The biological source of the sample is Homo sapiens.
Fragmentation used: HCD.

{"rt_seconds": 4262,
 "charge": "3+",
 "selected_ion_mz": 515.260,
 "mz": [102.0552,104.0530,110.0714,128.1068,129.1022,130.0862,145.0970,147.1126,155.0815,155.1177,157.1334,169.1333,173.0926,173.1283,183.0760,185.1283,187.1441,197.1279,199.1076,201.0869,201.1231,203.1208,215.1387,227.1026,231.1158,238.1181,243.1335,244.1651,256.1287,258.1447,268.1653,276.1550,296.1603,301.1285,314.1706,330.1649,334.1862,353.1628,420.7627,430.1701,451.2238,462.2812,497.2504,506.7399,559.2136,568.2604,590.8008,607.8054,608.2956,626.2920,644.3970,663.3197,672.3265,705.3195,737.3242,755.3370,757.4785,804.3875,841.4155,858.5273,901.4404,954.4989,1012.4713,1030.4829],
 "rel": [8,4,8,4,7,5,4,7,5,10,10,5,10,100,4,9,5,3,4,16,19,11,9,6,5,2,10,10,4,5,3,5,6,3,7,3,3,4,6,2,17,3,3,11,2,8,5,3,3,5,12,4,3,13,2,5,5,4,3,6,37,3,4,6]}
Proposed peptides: {"SLEALEPVHYEEK": "almost certain"}
Mods: none | Explained intensity: 78% | Taxon: Homo sapiens | Measured neutral mass: 1542.758 Da | Residues whose order the peaks leave open: S1-L2, A4-L5, Y10-E11
Annotated peaks: [(173.13, "a2+"), (901.44, "y7+"), (201.12, "b2+"), (451.22, "y7++"), (201.09, "internal-EA"), (705.32, "y5+"), (506.74, "y8-H2O++"), (157.13, "internal-AL-CO"), (173.09, "internal-EA-CO"), (243.13, "internal-LE"), (215.14, "internal-LE-CO"), (185.13, "internal-AL"), (102.06, "Imm-E"), (568.26, "y4+"), (110.07, "Imm-H"), (147.11, "y1+"), (314.17, "internal-LEA"), (129.10, "y1-H2O+"), (227.10, "internal-EP"), (296.16, "internal-LEA-H2O"), (1030.48, "y8+"), (276.16, "y2+"), (130.09, "y1-NH3+"), (169.13, "internal-PV-CO"), (626.29, "internal-PVHYE"), (755.34, "internal-PVHYEE"), (258.14, "y2-H2O+"), (1012.47, "y8-H2O+"), (183.08, "internal-EA-H2O"), (663.32, "y11-H2O++"), (199.11, "internal-EP-CO"), (804.39, "y6+"), (353.16, "y5++"), (334.19, "internal-PVH"), (301.13, "internal-HY"), (607.81, "y10++"), (330.16, "b3+"), (672.33, "y11++"), (497.25, "internal-PVHY"), (197.13, "internal-PV"), (430.17, "internal-HYE"), (559.21, "internal-HYEE")]